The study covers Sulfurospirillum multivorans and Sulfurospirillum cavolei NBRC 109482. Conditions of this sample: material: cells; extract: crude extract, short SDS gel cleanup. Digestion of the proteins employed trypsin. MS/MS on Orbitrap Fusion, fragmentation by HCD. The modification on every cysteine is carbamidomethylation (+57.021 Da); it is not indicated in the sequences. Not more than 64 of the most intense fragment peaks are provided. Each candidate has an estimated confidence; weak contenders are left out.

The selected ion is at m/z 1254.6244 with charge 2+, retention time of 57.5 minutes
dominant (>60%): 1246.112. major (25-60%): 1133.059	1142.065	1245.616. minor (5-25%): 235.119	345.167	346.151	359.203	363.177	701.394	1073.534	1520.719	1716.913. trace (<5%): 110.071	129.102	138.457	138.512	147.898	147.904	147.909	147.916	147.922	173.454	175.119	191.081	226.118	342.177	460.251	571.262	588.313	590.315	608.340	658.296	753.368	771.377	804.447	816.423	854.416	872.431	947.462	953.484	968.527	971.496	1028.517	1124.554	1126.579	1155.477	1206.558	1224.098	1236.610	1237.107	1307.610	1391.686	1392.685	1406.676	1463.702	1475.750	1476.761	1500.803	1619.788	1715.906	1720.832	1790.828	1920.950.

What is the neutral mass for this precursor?
2507.234 Da, found by subtracting 1.00728 from the m/z and multiplying the difference by 2.

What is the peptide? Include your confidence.
1. QPHPQSLTVGGVTCVMDLQTPSR (prob. 0.99)

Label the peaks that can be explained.
1246.112 (prec-NH3++), 1245.616 (prec-H2O++), 1142.065 (y21++), 1133.059 (y21-H2O++), 701.394 (y6), 363.177 (b3), 1520.719 (y14), 1073.534 (y20++), 345.167 (b3-H2O), 359.203 (y3), 235.119 (int(PH)), 346.151 (b3-NH3), 1720.832 (y16), 460.251 (y4), 571.262 (b5-NH3), 110.071 (imm. H), 1307.610 (y11), 816.423 (y7), 947.462 (y8), 1206.558 (y10), 771.377 (b7-NH3), 1619.788 (y15), 971.496 (b9-NH3), 588.313 (y5), 658.296 (b6-NH3), 1463.702 (y13), 226.118 (b2), 1790.828 (b17-NH3), 175.119 (y1), 1028.517 (b10-NH3), 342.177 (y3-NH3), 1406.676 (y12), 872.431 (b8-NH3)

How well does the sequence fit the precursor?
Against the calculated m/z of 1254.6203, the error is +3.3 ppm.